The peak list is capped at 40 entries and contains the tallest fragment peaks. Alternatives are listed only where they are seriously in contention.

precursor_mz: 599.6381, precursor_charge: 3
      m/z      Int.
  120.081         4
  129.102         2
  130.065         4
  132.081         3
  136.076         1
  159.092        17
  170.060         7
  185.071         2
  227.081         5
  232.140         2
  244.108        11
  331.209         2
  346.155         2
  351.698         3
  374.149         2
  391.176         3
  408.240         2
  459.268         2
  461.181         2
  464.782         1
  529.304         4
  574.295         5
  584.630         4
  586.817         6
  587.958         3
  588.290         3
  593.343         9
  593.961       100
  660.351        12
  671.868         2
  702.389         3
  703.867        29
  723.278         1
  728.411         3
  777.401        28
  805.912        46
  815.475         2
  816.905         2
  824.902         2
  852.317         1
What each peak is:
232.140 → y(2) +GR
331.209 → y(3) +V
459.268 → y(4) +Q
574.295 → y(5) +D
702.389 → y(6) +K
351.698 → y(6)++
815.475 → y(7) +L
408.240 → y(7)++
464.782 → y(8)++ +I
529.304 → y(9)++ +E
586.817 → y(10)++ +D
660.351 → y(11)++ +F
703.867 → y(12)++ +S
777.401 → y(13)++ +F
805.912 → y(14)++ +G
244.108 → b(2) +WG
391.176 → b(3) +F
593.961 → prec-NH3+++
120.081 → imm(F)
159.092 → imm(W)
Possible sequences:
1. WGFSFDEILKDQVGR 0.99
Calculated mass: 1795.8893 Da
Error: +1.7 ppm
Matched intensity: 82%
Order not fixed by the main ion series: G14-R15

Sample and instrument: The sample: run type: standard. Which fragmentation method? HCD. The peptides are synthetic standards.